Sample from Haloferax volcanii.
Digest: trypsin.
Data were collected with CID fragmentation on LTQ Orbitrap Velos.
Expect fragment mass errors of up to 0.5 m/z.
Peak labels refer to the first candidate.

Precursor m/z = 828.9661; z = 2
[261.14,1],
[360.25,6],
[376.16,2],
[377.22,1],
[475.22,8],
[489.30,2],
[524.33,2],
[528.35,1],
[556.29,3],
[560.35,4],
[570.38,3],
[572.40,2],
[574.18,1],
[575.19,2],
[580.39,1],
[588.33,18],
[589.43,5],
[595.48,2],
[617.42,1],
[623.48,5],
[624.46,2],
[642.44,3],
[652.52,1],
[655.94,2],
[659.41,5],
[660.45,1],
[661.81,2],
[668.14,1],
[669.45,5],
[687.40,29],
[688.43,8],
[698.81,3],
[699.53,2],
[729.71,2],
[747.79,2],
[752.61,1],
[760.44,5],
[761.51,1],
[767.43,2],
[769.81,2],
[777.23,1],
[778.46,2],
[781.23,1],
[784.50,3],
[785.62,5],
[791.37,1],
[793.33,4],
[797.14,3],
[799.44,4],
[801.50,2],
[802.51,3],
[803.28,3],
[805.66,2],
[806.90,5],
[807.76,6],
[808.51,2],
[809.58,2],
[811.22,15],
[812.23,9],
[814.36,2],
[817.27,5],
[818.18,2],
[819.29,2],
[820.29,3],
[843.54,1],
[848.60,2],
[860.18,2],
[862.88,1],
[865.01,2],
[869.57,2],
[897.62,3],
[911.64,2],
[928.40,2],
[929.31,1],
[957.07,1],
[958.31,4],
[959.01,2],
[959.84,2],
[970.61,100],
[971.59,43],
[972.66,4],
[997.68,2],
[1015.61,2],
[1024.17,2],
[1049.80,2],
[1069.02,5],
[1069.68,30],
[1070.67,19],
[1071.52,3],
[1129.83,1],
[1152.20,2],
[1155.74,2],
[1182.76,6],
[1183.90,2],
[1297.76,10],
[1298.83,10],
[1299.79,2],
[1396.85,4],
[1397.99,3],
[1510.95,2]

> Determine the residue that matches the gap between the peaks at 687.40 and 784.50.
The separation is 97.10, consistent with proline (P) at residue mass 97.05.

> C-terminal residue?
Lysine (K).

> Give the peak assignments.
760.44 y8
970.61 y10 +PI
1069.68 y11 +V
1297.76 y13 +DI
1396.85 y14 +V
360.25 b3 +M[Oxidation]LV
687.40 b6 +DIV
784.50 b7 +P
897.62 b8 +I
1510.95 b15
669.45 b6-H2O
560.35 a5
659.41 a6
475.22 b4 or y5
588.33 b5 or y6
688.43 b6 M+1
761.51 y8 M+1
971.59 y10 M+1
1070.67 y11 M+1
1397.99 y14 M+1

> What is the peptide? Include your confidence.
M[Oxidation]LVDIVPIGDISAAVK (99%)

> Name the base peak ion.
You are looking at y10 at m/z 970.61, which corresponds to the last 10 residues (PIGDISAAVK), charge 1+.